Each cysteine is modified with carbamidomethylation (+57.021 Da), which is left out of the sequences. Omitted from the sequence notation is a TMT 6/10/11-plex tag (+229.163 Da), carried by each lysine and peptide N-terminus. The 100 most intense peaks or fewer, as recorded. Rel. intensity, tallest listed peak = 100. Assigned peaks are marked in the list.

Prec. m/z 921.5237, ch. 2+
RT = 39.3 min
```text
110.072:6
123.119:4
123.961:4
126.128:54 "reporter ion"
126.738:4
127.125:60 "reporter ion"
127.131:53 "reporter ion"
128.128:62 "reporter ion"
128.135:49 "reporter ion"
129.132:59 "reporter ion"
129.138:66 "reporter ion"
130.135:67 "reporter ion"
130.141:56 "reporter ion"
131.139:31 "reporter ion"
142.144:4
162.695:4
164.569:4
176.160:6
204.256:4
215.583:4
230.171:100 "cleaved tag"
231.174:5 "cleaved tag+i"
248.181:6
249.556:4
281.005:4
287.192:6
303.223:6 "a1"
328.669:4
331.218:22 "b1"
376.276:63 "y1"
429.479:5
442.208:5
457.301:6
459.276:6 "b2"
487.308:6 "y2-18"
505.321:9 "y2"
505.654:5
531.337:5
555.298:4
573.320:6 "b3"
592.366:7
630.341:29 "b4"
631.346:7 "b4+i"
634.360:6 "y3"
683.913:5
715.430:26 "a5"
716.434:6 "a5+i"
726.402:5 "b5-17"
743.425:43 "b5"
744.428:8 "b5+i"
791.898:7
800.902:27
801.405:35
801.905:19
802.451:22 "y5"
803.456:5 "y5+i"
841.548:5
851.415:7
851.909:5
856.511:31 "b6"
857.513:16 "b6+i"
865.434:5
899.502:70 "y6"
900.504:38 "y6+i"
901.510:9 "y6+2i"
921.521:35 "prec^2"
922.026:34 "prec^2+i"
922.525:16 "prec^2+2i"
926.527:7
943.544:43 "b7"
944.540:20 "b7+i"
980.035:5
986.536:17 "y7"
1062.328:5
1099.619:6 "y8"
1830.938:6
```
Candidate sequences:
1) TQNGLLSPPAEEK (99%)
Formula: C75[13C]8H138N18[15N]2O26
Calculated mass: 1841.0300 Da
Precursor mass error: +1.5 ppm
Bond coverage: 11 of 12
Protein match: Adenylate cyclase type 9 (Adcy9, P51830)
Order taken from the database: P9-A10

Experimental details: Biological source: Mus musculus. Digested with trypsin. Fragmentation: HCD; instrument: Q Exactive.